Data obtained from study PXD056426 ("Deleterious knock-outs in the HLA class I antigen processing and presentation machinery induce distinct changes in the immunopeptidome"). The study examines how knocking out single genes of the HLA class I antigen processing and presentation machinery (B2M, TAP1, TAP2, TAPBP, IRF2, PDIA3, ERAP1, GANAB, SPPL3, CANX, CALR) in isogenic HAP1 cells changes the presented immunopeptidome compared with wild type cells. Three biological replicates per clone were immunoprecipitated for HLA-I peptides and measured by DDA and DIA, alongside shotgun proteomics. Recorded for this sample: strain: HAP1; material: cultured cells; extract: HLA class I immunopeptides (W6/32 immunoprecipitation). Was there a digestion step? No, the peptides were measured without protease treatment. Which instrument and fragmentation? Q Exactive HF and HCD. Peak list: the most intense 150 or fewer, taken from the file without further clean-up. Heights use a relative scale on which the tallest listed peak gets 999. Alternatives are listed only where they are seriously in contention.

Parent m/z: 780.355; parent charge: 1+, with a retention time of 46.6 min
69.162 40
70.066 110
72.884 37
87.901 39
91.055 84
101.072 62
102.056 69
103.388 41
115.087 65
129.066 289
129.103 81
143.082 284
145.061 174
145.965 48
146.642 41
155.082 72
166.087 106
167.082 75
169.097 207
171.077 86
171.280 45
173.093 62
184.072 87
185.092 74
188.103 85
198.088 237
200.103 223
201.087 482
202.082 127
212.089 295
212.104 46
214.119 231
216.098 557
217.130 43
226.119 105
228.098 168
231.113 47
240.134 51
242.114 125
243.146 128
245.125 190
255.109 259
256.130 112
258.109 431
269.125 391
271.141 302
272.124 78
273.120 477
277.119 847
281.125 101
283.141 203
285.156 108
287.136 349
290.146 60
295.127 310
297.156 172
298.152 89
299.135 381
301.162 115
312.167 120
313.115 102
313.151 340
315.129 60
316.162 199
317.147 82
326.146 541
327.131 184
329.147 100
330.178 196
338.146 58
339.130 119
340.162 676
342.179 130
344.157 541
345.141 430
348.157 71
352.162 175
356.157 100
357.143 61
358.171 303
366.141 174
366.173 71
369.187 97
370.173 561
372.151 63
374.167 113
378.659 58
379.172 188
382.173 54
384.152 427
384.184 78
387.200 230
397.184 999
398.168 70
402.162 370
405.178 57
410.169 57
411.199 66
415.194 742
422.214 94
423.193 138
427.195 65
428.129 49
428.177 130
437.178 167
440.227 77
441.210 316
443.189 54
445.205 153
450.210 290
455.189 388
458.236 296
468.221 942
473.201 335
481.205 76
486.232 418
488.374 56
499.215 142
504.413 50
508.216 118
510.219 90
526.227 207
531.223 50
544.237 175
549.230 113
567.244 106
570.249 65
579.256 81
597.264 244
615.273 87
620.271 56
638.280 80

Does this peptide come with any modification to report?
No, none.

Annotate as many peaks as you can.
166.09 y1 +F, 295.13 y2 +E, 423.19 y4 +GA, 510.22 y5 +S, 567.24 y6 +G, 638.28 y7 +A, 143.08 b2 +AA, 214.12 b3 +A, 271.14 b4 +G, 358.17 b5 +S, 415.19 b6 +G, 486.23 b7 +A, 615.27 b8 +E, 277.12 y2-H2O, 348.16 y3-H2O, 405.18 y4-H2O, 549.23 y6-H2O, 620.27 y7-H2O, 340.16 b5-H2O, 397.18 b6-H2O, 468.22 b7-H2O, 597.26 b8-H2O, 115.09 a2, 243.15 a4, 330.18 a5, 387.20 a6, 458.24 a7, 184.07 int GSG-H2O, 198.09 int AGS-H2O, 200.10 int AAG, 202.08 int GSG, 216.10 int AGS, 258.11 int GAE, 273.12 int AGSG, 287.14 int AAGS, 345.14 int SGAE, 102.06 imm(E)

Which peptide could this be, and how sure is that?
1. AAAGSGAEF (confidence 99%)

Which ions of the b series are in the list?
b2, b3, b4, b5, b6, b7 and b8.